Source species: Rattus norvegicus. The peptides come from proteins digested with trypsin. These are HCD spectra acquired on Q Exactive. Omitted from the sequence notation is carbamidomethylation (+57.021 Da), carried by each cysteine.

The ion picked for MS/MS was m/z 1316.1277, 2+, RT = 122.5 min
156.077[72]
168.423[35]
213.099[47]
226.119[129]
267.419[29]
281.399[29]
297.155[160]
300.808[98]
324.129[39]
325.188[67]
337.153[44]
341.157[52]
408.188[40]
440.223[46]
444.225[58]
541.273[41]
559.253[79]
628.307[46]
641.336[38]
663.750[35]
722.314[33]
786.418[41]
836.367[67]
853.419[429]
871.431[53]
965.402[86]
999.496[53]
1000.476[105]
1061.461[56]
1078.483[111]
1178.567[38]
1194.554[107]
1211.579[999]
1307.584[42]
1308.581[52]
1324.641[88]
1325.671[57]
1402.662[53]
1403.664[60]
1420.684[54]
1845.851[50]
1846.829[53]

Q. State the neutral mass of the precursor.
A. Evaluating 2 × (m/z − 1.00728) gives 2630.241 Da.

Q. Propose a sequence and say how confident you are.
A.
1. LTQPQAFDYNEIPNFPQSTVQGH (very high, 99%)

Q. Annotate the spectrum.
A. 156.077: y1, 213.099: y2, 226.119: internal QP, 297.155: internal PQA, 324.129: y3-NH3, 325.188: b3-H2O, 341.157: y3, 440.223: y4, 444.225: internal PQAF, 541.273: y5, 559.253: internal PQAFD, 628.307: y6, 722.314: internal PQAFDY, 786.418: b7, 853.419: y8, 1000.476: y9, 1178.567: b10, 1194.554: y11-NH3, 1211.579: y11, 1307.584: b11, 1308.581: b11 iso1, 1324.641: y12, 1402.662: b12-H2O, 1403.664: b12-NH3, 1420.684: b12, 1845.851: y16

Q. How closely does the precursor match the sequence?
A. The expected m/z is 1316.1273, making the error +0.3 ppm.

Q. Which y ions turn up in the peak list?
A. y1, y2, y3, y4, y5, y6, y8, y9, y11, y12 and y16.

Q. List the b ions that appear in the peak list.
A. b7, b10, b11 and b12.

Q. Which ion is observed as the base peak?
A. m/z 1211.579 is identified as y11, representing the last 11 residues (PNFPQSTVQGH), charge 1+.